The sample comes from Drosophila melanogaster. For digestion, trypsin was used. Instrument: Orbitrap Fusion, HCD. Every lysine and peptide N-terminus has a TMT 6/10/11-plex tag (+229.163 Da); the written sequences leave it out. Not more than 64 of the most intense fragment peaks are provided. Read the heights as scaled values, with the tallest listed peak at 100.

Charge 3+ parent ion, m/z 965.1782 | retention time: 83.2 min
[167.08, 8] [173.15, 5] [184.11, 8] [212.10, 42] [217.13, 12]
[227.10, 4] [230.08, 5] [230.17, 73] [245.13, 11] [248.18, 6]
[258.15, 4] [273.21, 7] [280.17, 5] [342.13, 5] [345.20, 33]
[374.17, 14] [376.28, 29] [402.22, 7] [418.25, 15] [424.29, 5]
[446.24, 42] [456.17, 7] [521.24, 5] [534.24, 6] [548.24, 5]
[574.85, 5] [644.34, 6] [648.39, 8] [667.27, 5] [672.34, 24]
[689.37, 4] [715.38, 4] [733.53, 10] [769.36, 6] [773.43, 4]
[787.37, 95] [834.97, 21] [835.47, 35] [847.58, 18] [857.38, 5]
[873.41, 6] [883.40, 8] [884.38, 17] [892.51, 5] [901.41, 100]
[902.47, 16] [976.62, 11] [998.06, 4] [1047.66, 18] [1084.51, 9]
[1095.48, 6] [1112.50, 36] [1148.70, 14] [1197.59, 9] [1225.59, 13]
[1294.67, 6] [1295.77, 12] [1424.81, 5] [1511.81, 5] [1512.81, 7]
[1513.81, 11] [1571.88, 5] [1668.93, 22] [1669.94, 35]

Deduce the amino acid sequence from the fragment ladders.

Charge 3+ and m/z 965.1782 put the neutral mass of the precursor at 2892.513 Da.

Stepping through the y ions from the C-terminus, beginning from water plus a proton (19.018):
y1 376.28: +357.26 = K(+229.16)
y2 733.53: +357.25 = K(+229.16)
y3 847.58: +114.05 = N
y4 976.62: +129.04 = E
y5 1047.66: +71.04 = A
y6 1148.70: +101.04 = T
y7 1295.77: +147.07 = F
y8 1424.81: +129.04 = E
y9 1571.88: +147.07 = F
y10 1668.93: +97.05 = P
Spacing between the final y ion and MH+: 1224.59 = residues not identified by this step

Start at 1.007 (a proton) and follow the b series from the N-terminus:
b1 345.20: +344.19 = D with the terminal +229.16
b2 446.24: +101.04 = T
b4 672.34: +226.10 = possibly E + P (order not shown)
b5 787.37: +115.03 = D
b6 901.41: +114.04 = N
b8 1112.50: +211.09 = possibly N + P (order not shown)
b9 1225.59: +113.09 = L/I

Sequence with mass gaps: DT(226.10 Da)DN(211.09 Da)LPFEFTAENKK. Read L as L or I.

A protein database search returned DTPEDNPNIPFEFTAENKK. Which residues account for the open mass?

PE weighs 226.095, for the gap of 226.10.
PN weighs 211.096, for the gap of 211.09.
The whole peptide comes to 2892.511 Da, against 2892.513 measured.

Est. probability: 0.99
Assigned peaks: NP-28 internal = 184.11 | NP internal = 212.10 | PF-28 internal = 217.13 | PE internal = 227.10 | DN internal = 230.08 | intact tag = 230.17 | PF internal = 245.13 | PED internal = 342.13 | b1 = 345.20 | PFE internal = 374.17 | y1 = 376.28 | a2 = 418.25 | y3^2 = 424.29 | b2 = 446.24 | PEDN internal = 456.17 | PFEF internal = 521.24 | y6^2 = 574.85 | a4 = 644.34 | y7^2 = 648.39 | PEDNPN internal = 667.27 | b4 = 672.34 | y2 = 733.53 | b5-18 = 769.36 | b5 = 787.37 | y10^2 = 834.97 | y10^2 isotope = 835.47 | y3 = 847.58 | a6 = 873.41 | b6-18 = 883.40 | b6-17 = 884.38 | b6 = 901.41 | y4 = 976.62 | y5 = 1047.66 | a8 = 1084.51 | b8-17 = 1095.48 | b8 = 1112.50 | y6 = 1148.70 | a9 = 1197.59 | b9 = 1225.59 | y7 = 1295.77 | y8 = 1424.81 | y9 = 1571.88 | y10 = 1668.93 | y10 isotope = 1669.94